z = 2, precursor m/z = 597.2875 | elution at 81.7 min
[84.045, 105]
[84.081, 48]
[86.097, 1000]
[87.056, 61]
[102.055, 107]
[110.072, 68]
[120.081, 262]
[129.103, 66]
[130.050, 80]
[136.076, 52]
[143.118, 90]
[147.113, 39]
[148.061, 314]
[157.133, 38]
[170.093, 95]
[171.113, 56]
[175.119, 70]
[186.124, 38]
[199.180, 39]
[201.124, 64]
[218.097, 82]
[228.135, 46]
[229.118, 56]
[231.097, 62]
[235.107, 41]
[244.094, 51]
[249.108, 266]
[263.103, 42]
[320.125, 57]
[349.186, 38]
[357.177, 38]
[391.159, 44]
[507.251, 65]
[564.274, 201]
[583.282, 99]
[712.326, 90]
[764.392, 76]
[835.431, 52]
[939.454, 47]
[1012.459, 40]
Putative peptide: FDGALNVDLTE
Probability correct: 99%
Other candidates: none close
Precursor mass error: -0.6 ppm; Matched intensity: 64%; Backbone bonds with an ion: 5 of 10; Measured neutral mass: 1192.560 Da
Peaks accounted for:
- y1, 148.061
- y2, 249.108
- b2, 263.103
- b3, 320.125
- b4, 391.159
- y1-H2O, 130.050
- y2-H2O, 231.097
- a2, 235.107
- internal DL-CO, 201.124
- internal LN, 228.135
- internal DL, 229.118
- internal DGA, 244.094
- internal DGAL, 357.177
- imm. E-H2O, 84.045
- imm. L/I, 86.097
- imm. N, 87.056
- imm. E, 102.055
- imm. F, 120.081

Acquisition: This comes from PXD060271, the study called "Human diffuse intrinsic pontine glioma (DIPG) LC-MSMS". Organism(s): Homo sapiens. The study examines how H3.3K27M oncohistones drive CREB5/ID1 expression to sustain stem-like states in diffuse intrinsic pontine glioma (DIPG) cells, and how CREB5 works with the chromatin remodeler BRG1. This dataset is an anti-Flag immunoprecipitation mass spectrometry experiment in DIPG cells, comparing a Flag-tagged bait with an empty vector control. Whole cell lysates pulled down with anti-Flag affinity gel; eluates run on SDS-PAGE, Coomassie-stained, all bands excised and in-gel digested; LC-MS/MS on Q Exactive HF; proteins searched against human UniProt at 1% FDR. Conditions of this sample: material: cells; extract: anti-Flag immunoprecipitation. Protease for the digest: trypsin. Data were collected with HCD fragmentation on Q Exactive HF.